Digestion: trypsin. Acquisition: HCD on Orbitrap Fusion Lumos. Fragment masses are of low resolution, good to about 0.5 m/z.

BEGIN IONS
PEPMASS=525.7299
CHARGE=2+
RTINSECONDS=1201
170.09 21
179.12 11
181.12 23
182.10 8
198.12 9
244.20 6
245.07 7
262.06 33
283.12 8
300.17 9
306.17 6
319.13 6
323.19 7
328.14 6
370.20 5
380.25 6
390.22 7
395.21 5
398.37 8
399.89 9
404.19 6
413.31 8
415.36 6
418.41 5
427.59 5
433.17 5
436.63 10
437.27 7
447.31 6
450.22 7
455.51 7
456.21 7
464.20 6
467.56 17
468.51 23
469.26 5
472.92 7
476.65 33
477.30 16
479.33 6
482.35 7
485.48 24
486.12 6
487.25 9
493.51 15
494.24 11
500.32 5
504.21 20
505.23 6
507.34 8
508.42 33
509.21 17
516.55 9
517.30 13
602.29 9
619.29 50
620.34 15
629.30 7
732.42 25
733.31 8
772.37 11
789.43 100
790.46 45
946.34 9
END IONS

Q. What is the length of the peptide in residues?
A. Peptide length = 9 residues.

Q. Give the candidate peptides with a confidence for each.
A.
1) NM[+15.9949]GIDNNEK	99%

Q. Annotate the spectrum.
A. 390.22 y3 +NEK; 504.21 y4 +N; 619.29 y5 +D; 732.42 y6 +I; 789.43 y7 +G; 395.21 y7^2+; 262.06 b2 +NM[+15.9949]; 319.13 b3 +G; 487.25 y4-NH3; 602.29 y5-NH3; 772.37 y7-NH3; 245.07 b2-NH3; 404.19 a4; 516.55 parent-H2O^2+; 505.23 y4 iso1; 620.34 y5 iso1; 733.31 y6 iso1; 790.46 y7 iso1

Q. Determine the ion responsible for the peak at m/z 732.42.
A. m/z 732.42 is assigned as y6, that is, the last 6 residues (IDNNEK), charge 1+.